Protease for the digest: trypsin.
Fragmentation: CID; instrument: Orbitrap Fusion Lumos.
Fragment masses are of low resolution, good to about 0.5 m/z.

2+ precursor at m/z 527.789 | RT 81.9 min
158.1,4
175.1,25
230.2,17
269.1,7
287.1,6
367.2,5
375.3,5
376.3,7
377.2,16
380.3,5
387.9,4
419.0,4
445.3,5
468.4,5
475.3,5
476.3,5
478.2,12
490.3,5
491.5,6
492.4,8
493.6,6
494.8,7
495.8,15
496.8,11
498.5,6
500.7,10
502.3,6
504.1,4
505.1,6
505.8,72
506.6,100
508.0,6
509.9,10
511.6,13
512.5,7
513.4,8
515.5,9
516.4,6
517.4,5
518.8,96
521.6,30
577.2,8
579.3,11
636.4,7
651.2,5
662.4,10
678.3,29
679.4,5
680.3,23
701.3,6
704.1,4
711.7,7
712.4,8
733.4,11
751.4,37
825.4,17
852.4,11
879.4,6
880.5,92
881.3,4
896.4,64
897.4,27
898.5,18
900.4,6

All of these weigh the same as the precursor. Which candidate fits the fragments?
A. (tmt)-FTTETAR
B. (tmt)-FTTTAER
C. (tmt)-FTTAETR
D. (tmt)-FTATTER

B, sequence (tmt)-FTTTAER. Compare the matched b and y ions: 8 for A, 11 for B, 8 for C and 8 for D.

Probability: 99%
Marked peaks: y1-NH3 = 158.1; y1 = 175.1; y2-NH3 = 287.1; b1 = 377.2; y4 = 476.3; b2 = 478.2; precursor-H2O++ = 518.8; y5 = 577.2; b3 = 579.3; b4-H2O = 662.4; y6 = 678.3; y6 isotope = 679.4; b4 = 680.3; b5-H2O = 733.4; b5 = 751.4; a6 = 852.4; b6 = 880.5; b6 isotope = 881.3